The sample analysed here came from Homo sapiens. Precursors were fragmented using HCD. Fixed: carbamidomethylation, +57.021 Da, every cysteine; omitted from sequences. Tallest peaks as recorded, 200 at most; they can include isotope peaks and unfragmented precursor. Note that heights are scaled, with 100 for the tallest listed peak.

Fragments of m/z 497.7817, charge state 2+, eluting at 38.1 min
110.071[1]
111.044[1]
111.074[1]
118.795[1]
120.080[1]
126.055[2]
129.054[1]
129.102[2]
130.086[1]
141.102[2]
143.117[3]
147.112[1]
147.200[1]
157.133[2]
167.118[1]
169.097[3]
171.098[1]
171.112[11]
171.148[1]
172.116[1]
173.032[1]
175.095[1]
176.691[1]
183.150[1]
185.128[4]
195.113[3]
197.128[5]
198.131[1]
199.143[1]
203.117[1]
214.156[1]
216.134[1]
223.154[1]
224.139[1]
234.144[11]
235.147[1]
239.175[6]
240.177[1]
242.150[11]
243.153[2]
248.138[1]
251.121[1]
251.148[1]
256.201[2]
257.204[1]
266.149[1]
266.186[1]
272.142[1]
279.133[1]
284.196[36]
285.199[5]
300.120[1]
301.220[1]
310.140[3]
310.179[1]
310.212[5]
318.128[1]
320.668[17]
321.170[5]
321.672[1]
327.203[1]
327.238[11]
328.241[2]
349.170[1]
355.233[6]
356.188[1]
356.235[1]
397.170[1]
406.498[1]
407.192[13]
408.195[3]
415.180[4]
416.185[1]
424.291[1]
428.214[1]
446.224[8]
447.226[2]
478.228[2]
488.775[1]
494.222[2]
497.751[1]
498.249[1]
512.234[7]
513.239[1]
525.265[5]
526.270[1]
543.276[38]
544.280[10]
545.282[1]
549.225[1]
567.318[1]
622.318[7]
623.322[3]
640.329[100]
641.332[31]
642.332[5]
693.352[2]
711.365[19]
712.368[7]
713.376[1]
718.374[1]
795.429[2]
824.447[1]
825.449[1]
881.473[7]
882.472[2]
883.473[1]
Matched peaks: y1 +K = 147.112 | y2 +S = 234.144 | y3 +D = 349.170 | y4 +P = 446.224 | y5 +P = 543.276 | y5²⁺ = 272.142 | y6 +P = 640.329 | y6²⁺ = 320.668 | y7 +A = 711.365 | y7²⁺ = 356.188 | y8 +L = 824.447 | y9 +G = 881.473 | b2 +LG = 171.112 | b3 +L = 284.196 | b4 +A = 355.233 | y1-H2O = 129.102 | y1-NH3 = 130.086 | y2-H2O = 216.134 | y4-H2O = 428.214 | y5-H2O = 525.265 | y6-H2O = 622.318 | y7-H2O = 693.352 | b3-H2O = 266.186 | a2 = 143.117 | a3 = 256.201 | a4 = 327.238 | parent-H2O²⁺ = 488.775 | int. AP-CO = 141.102 | int. LA-CO = 157.133 | int. PP-CO = 167.118 | int. AP = 169.097 | int. LA = 185.128 | int. PP = 195.113 | int. GLA = 242.150 | int. APP = 266.149 | int. PDS = 300.120 | int. PPD = 310.140 | int. PPDS = 397.170 | int. PPPD = 407.192 | int. PPPDS = 494.222 | b2+i = 172.116 | y2+i = 235.147 | int. GLA+i = 243.153 | a3+i = 257.204 | b3+i = 285.199 | y6²⁺+i = 321.170 | y6²⁺+2i = 321.672 | a4+i = 328.241 | b4+i = 356.235 | int. PPPD+i = 408.195 | y4+i = 447.226 | y5-H2O+i = 526.270 | y5+i = 544.280 | y5+2i = 545.282 | y6-H2O+i = 623.322 | y6+i = 641.332 | y6+2i = 642.332 | y7+i = 712.368 | y7+2i = 713.376 | y8+i = 825.449 | y9+i = 882.472 | y9+2i = 883.473
Top hit: LGLAPPPDSK
ID confidence: high
Could also be: none in contention
Modified residues: none
Elemental formula: C45H75N11O14
Calculated monoisotopic mass: 993.5495 Da
Error: -0.7 ppm
Explained intensity: 89%
Organism: Homo sapiens
Order taken from the database: none